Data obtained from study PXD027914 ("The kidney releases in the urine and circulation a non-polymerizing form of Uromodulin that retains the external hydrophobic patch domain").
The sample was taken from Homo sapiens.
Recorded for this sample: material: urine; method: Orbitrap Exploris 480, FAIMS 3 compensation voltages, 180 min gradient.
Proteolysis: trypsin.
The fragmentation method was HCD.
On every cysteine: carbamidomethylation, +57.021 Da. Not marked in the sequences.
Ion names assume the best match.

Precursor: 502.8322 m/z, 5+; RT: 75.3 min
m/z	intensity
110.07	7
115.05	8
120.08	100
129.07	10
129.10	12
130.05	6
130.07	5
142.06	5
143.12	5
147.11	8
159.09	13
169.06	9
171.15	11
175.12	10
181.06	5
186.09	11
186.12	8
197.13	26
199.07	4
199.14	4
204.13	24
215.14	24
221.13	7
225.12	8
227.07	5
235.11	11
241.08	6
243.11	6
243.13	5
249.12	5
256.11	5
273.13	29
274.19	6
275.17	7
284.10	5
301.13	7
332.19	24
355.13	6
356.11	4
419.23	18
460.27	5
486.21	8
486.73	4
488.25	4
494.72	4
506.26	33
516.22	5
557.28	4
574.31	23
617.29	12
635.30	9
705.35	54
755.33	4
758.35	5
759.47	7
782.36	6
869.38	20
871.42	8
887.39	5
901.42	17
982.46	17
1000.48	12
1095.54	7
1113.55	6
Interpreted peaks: immonium F at 120.08 | y6 at 506.26 | YH-CO internal at 273.13 | y4 at 332.19 | y2 at 204.13 | a2 at 215.14 | b7-H2O at 869.38 | y5 at 419.23 | b8-H2O at 982.46 | y1-H2O at 129.10 | b8 at 1000.48 | y7-H2O at 617.29 | GQ internal at 186.09 | GA internal at 129.07 | y7 at 635.30 | b2-H2O at 225.12 | y2-H2O at 186.12 | GG internal at 115.05 | y1 at 147.11 | b9-H2O at 1095.54 | immonium H at 110.07 | y3 at 275.17 | YH internal at 301.13 | GGQ internal at 243.11 | y8 at 782.36 | b9 at 1113.55 | b7 at 887.39 | b2 at 243.13 | TYHN internal at 516.22 | b6-H2O at 755.33 | y6-H2O at 488.25 | b9^2+ at 557.28
Peptide call: EIETYHNLLEGGQEDFESSGAGK
Probability correct: 0.99
Precursor error: +0.1 ppm; Bonds covered: 12 of 22; Taxon: Homo sapiens; Observed mass: 2509.125 Da; Residues the ladder does not order: E1-I2, E3-N7, E10-D15